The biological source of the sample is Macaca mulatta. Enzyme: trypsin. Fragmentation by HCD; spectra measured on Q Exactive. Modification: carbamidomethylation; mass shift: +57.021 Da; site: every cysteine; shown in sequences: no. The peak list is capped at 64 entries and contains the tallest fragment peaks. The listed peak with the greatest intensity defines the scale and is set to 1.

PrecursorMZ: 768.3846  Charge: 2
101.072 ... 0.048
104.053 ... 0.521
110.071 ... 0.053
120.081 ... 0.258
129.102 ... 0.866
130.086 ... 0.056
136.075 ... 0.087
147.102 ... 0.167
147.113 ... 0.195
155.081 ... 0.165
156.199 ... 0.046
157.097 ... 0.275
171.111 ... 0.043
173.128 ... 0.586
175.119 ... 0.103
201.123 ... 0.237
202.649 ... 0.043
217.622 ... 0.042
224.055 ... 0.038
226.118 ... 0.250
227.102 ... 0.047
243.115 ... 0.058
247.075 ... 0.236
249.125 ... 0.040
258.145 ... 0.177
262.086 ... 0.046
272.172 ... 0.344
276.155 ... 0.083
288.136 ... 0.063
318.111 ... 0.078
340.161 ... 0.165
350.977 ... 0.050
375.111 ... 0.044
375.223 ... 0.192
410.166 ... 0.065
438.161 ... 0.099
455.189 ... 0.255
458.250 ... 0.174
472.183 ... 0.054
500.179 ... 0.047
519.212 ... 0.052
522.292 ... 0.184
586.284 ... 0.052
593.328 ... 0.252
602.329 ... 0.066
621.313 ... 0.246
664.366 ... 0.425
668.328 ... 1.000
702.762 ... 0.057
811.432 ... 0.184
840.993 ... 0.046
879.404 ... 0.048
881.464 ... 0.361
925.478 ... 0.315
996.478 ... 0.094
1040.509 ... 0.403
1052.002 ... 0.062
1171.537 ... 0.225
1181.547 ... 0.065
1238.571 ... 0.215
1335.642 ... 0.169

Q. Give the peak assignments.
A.
ion	m/z
imm. F	120.081
imm. Y	136.075
a2	173.128
y1	175.119
b2	201.123
internal PGA	226.118
y2	272.172
internal PGAN	340.161
internal PGAND	455.189
y3	458.250
y4	621.313
y11^2	668.328
y6	881.464
y7	996.478
y11	1335.642

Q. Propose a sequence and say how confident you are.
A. TVPGANDLFYWPR - very high, 99%

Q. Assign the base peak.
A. m/z 668.328 is assigned as y11^2, that is, the last 11 residues (PGANDLFYWPR), charge 2+.